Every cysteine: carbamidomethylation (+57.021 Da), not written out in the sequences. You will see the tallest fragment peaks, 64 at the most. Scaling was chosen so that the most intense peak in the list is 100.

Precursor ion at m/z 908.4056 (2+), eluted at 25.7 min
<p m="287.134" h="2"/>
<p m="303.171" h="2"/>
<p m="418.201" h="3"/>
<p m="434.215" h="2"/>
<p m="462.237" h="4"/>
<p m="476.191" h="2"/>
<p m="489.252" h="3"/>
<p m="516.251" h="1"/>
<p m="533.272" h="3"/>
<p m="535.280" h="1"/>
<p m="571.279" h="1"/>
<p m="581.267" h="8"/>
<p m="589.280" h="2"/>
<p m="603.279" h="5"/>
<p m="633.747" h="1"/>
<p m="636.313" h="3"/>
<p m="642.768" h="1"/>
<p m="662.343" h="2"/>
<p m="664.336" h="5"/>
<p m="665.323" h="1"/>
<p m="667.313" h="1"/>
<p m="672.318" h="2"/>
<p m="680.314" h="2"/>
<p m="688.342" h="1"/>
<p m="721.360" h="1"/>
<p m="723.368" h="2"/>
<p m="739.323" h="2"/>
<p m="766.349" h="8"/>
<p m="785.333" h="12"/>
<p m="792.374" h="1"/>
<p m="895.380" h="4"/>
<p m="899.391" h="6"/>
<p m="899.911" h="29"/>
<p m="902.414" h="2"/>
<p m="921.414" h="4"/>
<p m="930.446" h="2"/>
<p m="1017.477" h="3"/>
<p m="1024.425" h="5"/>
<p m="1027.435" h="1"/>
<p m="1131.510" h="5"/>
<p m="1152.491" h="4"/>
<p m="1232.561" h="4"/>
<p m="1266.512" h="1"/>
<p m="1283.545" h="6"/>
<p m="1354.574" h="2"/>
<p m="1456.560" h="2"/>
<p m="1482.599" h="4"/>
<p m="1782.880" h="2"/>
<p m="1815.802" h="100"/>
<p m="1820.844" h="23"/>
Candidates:
1) FVSQAMQEEYNQADR | secure, 99%
Bond coverage: 9 of 14 | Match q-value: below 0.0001 | Protein: Outer membrane protein TolC (SAMN05444388_10738, A0A1M5QIE3) | Location: 354-368 | Species: Flavobacterium johnsoniae | Neutral mass: 1814.797 Da | Stretches of unproven order: F1-V2, N11-R15
Peak identities:
287.134,int(SQA)
462.237,b4
516.251,b5-NH3
533.272,b5
603.279,y5
633.747,y10-NH3(2+)
766.349,y6
785.333,y13(2+)
792.374,b7
895.380,y7
899.391,parent-H2O(2+)
921.414,b8
1024.425,y8
1152.491,y9
1266.512,y10-NH3
1283.545,y10
1354.574,y11
1482.599,y12
1815.802,parent

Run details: Origin (species): Flavobacterium johnsoniae. The protease used was trypsin. Spectra were acquired on timsTOF Pro.